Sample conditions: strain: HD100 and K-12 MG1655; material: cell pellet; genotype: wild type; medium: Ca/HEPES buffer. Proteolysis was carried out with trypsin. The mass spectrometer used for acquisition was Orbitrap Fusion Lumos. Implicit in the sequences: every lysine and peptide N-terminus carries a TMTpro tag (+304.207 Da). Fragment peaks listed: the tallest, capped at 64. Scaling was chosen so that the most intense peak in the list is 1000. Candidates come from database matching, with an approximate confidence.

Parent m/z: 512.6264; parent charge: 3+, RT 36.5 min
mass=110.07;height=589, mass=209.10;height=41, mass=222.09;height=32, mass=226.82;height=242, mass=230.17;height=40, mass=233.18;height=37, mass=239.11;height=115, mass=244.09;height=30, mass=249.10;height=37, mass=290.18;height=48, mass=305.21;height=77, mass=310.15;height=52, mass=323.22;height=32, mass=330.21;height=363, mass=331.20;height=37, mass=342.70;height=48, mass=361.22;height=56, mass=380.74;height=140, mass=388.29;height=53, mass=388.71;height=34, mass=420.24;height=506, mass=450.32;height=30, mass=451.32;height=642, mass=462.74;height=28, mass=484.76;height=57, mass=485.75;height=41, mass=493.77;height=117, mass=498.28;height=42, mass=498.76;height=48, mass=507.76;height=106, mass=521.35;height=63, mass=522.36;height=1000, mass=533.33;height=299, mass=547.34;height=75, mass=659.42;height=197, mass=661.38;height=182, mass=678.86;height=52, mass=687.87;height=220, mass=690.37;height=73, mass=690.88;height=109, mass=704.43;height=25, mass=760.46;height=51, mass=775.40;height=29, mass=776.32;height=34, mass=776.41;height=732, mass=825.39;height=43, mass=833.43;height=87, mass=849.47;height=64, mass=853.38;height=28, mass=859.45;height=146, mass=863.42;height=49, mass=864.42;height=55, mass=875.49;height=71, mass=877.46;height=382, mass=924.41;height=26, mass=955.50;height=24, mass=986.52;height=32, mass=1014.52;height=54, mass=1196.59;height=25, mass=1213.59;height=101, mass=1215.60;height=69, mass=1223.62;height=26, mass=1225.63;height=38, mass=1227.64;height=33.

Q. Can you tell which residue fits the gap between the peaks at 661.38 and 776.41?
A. For a gap of 115.03, the match is aspartate (D), with residue mass 115.03.

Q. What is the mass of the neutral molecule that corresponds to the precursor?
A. 1534.857 Da. Working: subtract the proton mass 1.00728 from the m/z, then multiply by 3.

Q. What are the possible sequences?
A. DIQDTHAK
Confidence: very high, 99%
Next best: -

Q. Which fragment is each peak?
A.
451.32,y1+
522.36,y2+
659.42,y3+
330.21,y3++
760.46,y4+
380.74,y4++
875.49,y5+
420.24,b1+
533.33,b2+
661.38,b3+
776.41,b4+
877.46,b5+
1014.52,b6+
507.76,b6++
986.52,y6-NH3+
493.77,y6-NH3++
859.45,b5-H2O+
498.76,b6-H2O++
849.47,a5+
209.10,HA internal
239.11,TH internal
244.09,QD internal
310.15,THA internal
110.07,imm H
305.21,tag ion